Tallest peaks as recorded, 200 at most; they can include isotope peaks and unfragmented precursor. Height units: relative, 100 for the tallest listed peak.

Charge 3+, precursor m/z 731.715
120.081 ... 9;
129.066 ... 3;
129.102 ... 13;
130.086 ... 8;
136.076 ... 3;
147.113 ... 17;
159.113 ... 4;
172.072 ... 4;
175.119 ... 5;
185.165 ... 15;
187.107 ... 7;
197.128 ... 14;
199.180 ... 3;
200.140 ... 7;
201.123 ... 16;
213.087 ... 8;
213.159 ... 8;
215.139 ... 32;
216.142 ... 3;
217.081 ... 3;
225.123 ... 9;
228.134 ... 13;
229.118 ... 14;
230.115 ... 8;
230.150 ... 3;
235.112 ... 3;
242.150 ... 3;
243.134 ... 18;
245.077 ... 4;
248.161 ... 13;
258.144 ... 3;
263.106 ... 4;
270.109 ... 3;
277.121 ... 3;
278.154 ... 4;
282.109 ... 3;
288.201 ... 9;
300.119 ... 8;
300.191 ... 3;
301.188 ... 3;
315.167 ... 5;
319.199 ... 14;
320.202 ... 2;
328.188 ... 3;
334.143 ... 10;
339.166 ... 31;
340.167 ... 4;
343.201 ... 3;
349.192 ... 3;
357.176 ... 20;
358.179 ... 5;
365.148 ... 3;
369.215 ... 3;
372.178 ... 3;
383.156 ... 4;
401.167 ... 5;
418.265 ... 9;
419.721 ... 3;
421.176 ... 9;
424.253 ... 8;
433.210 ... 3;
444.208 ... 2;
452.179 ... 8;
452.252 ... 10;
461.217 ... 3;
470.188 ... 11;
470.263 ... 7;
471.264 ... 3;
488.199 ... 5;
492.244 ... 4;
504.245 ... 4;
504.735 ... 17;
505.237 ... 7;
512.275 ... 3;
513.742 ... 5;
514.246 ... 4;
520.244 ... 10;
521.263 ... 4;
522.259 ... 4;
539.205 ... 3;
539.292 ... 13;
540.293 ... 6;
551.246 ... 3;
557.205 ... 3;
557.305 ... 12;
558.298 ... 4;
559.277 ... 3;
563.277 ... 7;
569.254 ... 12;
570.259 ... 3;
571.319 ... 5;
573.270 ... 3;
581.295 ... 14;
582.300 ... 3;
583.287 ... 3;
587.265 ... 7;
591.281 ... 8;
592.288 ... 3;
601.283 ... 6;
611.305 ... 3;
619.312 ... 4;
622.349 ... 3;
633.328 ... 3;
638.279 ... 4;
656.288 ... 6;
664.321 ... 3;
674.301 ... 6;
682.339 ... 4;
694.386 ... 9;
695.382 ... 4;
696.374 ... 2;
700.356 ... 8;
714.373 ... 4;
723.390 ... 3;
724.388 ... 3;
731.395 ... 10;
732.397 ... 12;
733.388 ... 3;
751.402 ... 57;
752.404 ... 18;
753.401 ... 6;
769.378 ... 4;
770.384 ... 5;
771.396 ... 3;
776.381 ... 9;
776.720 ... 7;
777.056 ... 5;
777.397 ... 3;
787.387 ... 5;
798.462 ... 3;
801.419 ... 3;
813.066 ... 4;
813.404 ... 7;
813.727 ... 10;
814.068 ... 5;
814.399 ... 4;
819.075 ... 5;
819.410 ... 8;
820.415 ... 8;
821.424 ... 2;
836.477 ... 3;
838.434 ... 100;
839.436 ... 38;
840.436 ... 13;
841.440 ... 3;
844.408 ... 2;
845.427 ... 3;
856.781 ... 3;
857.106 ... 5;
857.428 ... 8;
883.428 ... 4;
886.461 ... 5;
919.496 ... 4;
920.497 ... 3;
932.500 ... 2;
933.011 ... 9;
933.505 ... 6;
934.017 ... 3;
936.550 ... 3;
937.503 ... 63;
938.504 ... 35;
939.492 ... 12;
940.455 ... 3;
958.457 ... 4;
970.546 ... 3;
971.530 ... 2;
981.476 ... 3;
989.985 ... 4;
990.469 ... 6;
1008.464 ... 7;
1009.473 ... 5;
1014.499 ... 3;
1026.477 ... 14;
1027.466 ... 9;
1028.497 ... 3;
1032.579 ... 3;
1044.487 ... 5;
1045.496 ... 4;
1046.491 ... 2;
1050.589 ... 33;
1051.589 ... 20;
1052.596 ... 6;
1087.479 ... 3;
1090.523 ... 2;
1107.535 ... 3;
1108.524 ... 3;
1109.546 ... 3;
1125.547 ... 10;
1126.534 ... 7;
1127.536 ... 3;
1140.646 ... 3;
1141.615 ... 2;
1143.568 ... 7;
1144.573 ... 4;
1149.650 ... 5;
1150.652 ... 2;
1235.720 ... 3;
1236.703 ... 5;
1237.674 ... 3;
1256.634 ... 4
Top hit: EINLSPDSTSVIVSGLM[+31.9898]VATK
Chance of being right: 90%
Bonds covered: 16 of 20; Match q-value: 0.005; Measured neutral mass: 2192.123 Da; Order not shown by the fragments: E1-I2, S5-D7, S8-T9
Peaks accounted for:
129.102	y1-18
130.086	y1-17
147.113	y1
159.113	int. SV-28
185.165	int. VI-28
187.107	int. SV
200.140	int. IN-28
201.123	y4-17^2+
213.087	int. PD
213.159	int. VI
215.139	a2
216.142	a2 M+1
225.123	b2-18
228.134	int. IN
230.150	y2-18
235.112	int. M[+31.9898]V-28
243.134	b2
248.161	y2
258.144	int. SGL
263.106	int. M[+31.9898]V
277.121	int. LM[+31.9898]
282.109	int. SPD-18
300.119	int. SPD
300.191	int. SVI
301.188	y3-18
315.167	int. NLS
319.199	y3
320.202	y3 M+1
334.143	int. GLM[+31.9898]
339.166	b3-18
340.167	b3-18 M+1
357.176	b3
358.179	b3 M+1
401.167	int. PDST
418.265	y4
419.721	y8^2+
421.176	int. SGLM[+31.9898]
433.210	int. GLM[+31.9898]V
452.252	b4-18
470.263	b4
471.264	b4 M+1
488.199	int. PDSTS
563.277	y5-18
581.295	y5
582.300	y5 M+1
587.265	int. PDSTSV
694.386	y6
733.388	y7-18
751.402	y7
752.404	y7 M+1
753.401	y7 M+2
769.378	b7
838.434	y8
839.436	y8 M+1
840.436	y8 M+2
841.440	y8 M+3
919.496	y9-18
920.497	y9-18 M+1
937.503	y9
938.504	y9 M+1
1026.477	b10-18
1027.466	b10-17
1032.579	y10-18
1044.487	b10
1045.496	b10 M+1
1046.491	b10 M+2
1050.589	y10
1051.589	y10 M+1
1052.596	y10 M+2
1125.547	b11-18
1126.534	b11-17
1127.536	b11-17 M+1
1143.568	b11
1144.573	b11 M+1
1149.650	y11
1150.652	y11 M+1
1236.703	y12
1256.634	b12

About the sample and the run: Single run from the rat cardiomyoblast cell line H9c2, labelled GA. Experimental condition: strain: H9c2. The digesting enzyme was trypsin. Tandem mass spectra were obtained by HCD.